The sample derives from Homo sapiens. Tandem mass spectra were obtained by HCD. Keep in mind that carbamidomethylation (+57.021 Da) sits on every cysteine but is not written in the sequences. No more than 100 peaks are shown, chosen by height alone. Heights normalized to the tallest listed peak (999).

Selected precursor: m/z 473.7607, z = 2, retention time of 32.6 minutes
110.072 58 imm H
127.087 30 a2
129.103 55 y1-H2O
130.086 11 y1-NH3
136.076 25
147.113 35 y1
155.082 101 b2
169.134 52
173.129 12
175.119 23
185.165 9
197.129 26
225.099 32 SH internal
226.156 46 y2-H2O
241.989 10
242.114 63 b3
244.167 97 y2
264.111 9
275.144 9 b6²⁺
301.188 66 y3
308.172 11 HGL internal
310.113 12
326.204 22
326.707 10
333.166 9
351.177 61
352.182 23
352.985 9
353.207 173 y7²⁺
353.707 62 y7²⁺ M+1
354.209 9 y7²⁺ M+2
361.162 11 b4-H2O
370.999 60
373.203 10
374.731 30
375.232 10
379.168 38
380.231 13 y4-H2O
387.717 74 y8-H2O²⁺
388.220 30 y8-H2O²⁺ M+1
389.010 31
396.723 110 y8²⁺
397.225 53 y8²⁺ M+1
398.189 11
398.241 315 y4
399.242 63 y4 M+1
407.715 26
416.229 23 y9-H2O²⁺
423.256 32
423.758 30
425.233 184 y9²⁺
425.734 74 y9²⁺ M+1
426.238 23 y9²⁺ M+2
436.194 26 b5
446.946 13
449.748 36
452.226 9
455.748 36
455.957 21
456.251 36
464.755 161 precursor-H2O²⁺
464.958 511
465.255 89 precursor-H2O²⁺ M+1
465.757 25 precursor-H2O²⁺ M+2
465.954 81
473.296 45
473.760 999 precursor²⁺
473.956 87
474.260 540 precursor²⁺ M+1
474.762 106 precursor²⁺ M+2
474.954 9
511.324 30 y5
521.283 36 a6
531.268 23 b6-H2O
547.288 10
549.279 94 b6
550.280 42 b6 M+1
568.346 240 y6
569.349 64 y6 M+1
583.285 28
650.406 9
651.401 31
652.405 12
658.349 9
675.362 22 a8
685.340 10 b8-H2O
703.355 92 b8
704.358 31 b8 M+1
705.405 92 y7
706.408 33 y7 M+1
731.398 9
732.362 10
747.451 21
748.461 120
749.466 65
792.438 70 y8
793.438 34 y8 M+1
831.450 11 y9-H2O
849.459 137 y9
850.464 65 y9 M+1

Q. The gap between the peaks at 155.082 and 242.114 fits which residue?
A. The spacing comes out at 87.032. That corresponds to serine (S), residue mass 87.032.

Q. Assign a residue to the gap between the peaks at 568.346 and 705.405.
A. gap=137.059; residue=histidine (H); residue mass=137.059

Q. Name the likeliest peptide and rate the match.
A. PGSHGLPGPK
P(correct): 0.99

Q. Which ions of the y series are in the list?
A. y1, y2, y3, y4, y5, y6, y7, y8 and y9.

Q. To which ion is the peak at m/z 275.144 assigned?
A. The ion observed at m/z 275.144 is b6²⁺. It represents the first 6 residues (PGSHGL), charge 2+.